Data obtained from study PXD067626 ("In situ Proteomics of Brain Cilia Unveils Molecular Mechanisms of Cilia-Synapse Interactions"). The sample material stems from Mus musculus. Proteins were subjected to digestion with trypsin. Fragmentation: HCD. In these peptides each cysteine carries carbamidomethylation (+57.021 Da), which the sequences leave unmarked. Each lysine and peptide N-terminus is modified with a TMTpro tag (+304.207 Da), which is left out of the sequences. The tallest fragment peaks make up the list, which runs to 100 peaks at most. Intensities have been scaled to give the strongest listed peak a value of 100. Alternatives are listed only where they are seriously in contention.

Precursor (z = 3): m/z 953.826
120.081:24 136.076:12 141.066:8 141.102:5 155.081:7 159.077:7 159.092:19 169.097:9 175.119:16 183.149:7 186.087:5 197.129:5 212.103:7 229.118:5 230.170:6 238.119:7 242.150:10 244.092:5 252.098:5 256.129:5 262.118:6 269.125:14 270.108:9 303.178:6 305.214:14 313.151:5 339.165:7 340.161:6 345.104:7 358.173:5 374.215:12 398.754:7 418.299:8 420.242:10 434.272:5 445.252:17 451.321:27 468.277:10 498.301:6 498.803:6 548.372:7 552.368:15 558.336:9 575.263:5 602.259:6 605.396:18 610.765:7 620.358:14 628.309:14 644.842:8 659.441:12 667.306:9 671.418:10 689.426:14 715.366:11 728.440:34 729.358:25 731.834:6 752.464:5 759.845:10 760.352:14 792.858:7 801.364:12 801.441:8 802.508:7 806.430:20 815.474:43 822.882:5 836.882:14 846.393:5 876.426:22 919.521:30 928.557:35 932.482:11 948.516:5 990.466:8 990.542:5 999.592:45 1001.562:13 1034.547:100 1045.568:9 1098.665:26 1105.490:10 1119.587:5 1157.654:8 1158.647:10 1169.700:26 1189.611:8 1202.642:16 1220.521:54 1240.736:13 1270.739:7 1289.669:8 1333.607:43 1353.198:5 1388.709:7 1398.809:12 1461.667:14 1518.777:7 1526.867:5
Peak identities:
120.081: immonium F
136.076: immonium Y
141.066: int GT-H2O
159.077: int GT
175.119: y1+
186.087: int QG
229.118: int DI
242.150: int IQ
262.118: int FN
303.178: y2+
305.214: whole tag
345.104: int NDD
358.173: int QGTA
374.215: y3+
445.252: y4+
468.277: b1+
558.336: y5+
628.309: b2+
671.418: y6+
728.440: y7+
729.358: b3+
815.474: y8+
876.426: b4+
928.557: y9+
990.466: b5+
999.592: y10+
1098.665: y11+
1105.490: b6+
1169.700: y12+
1220.521: b7+
1240.736: y13+
1333.607: b8+
1398.809: y15+
1461.667: b9+
1526.867: y16+
Candidate peptides:
  YCTFNDDIQGTAAVALSGLLAAQR - 0.99
PTMs: only the fixed ones | Calculated mass: 2858.4557 Da | Explained intensity: 47% | Bond coverage: 22 of 23 | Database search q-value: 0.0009 | Species: Mus musculus | Order not shown by the fragments: G10-T11